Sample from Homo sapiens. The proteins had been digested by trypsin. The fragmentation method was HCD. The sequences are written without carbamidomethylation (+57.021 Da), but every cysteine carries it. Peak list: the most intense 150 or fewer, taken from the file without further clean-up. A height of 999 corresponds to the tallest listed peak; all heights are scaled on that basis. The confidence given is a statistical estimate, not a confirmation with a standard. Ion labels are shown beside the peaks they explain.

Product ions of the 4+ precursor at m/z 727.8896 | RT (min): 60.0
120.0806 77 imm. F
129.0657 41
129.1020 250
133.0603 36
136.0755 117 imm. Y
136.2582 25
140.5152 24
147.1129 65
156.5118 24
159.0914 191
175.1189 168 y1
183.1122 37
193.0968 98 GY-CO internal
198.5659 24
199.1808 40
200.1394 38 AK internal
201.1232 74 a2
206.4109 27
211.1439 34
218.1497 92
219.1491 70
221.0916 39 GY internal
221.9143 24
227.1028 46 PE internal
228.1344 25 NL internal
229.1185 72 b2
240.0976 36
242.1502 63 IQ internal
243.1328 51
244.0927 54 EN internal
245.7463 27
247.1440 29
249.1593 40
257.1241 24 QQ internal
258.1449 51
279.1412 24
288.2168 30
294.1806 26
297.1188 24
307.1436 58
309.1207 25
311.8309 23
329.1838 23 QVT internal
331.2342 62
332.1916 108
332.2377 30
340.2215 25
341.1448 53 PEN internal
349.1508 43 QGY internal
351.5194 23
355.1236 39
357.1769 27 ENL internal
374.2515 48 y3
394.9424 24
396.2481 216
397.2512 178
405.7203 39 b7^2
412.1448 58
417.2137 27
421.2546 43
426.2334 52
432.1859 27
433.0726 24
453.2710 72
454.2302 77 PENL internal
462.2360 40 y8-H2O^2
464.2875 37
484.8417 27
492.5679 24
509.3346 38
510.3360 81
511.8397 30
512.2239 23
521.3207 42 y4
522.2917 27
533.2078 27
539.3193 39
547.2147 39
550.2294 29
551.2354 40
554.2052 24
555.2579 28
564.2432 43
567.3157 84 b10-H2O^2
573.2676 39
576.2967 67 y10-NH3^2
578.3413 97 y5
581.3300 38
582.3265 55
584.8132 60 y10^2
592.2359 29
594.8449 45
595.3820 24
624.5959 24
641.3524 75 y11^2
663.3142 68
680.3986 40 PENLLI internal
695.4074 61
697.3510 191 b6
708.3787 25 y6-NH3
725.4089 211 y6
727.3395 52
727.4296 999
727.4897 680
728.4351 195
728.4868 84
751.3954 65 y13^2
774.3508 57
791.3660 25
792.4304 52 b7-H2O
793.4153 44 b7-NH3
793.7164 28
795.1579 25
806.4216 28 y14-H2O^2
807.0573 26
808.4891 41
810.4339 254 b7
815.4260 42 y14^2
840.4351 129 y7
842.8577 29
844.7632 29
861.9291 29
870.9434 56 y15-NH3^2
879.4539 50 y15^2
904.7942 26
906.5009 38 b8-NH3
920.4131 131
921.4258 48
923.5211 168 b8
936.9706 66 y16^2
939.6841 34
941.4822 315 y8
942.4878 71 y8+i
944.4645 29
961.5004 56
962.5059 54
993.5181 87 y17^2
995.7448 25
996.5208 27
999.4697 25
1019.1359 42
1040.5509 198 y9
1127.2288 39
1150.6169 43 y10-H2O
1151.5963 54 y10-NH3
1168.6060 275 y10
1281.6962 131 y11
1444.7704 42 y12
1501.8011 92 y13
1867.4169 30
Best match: DLKPENLLIDQQGYIQVTDFGFAKR (prob. 65%) / DLKPENLLIDQQGYLQVTDFGFAKR (prob. 35%)
The sequence fits with Ile and with Leu.
Measured neutral mass: 2907.529 Da